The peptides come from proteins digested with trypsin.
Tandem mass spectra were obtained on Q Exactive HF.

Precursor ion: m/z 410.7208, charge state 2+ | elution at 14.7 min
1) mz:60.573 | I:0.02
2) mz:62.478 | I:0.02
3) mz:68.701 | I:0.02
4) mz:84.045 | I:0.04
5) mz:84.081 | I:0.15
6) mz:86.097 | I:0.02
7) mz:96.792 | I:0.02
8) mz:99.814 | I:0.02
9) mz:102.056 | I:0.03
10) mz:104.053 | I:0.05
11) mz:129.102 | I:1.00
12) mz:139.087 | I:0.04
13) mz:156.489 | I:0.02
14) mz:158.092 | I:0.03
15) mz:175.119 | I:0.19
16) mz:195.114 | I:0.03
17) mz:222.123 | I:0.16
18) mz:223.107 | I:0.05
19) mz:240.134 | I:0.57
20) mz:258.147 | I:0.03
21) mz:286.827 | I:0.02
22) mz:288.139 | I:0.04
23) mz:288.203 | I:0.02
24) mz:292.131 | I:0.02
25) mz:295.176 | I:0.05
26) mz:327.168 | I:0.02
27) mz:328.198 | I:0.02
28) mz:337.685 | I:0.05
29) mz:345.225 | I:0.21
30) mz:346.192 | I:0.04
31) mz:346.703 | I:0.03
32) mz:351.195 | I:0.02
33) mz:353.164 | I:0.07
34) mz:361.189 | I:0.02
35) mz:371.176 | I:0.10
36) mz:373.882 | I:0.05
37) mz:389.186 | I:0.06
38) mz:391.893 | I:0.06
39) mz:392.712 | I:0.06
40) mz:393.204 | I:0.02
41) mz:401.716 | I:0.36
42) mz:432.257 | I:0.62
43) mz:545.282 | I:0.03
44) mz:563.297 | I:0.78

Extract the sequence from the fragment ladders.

The precursor's neutral mass is 819.427 Da, given m/z 410.7208 and charge 2+.

y fragments, read from the C-terminus, starting with one water and one proton (19.018):
y1 175.119: +156.101 = R
y2 288.203: +113.084 = L/I
y3 345.225: +57.022 = G
y4 432.257: +87.032 = S
y5 563.297: +131.040 = M
The whole peptide (MH+) lies 257.14 above the last y ion, matching a gap that may be E + K, or R + T (this step gives no order)

Stepping through the b ions from the N-terminus, beginning from a proton (1.007):
b2 258.147: +257.140 = a gap that may be E + K, or R + T (this step gives no order)
b3 389.186: +131.039 = M

Partial sequence: <257.140>MSGLR. Read L as L or I.

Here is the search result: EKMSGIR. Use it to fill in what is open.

Gap 257.140 -> EK (257.138)
Whole peptide: calculated 819.427 Da, measured 819.427.

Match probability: 99%
Annotated peaks: 563.297 is y5; 432.257 is y4; 240.134 is b2-H2O; 401.716 is parent-H2O++; 345.225 is y3; 175.119 is y1; 84.081 is imm K-NH3; 371.176 is b3-H2O; 389.186 is b3; 104.053 is imm M; 337.685 is y6-NH3++; 84.045 is imm E-H2O; 102.056 is a1; 158.092 is y1-NH3; 545.282 is y5-H2O; 258.147 is b2; 288.203 is y2; 361.189 is a3; 328.198 is y3-NH3; 86.097 is imm L/I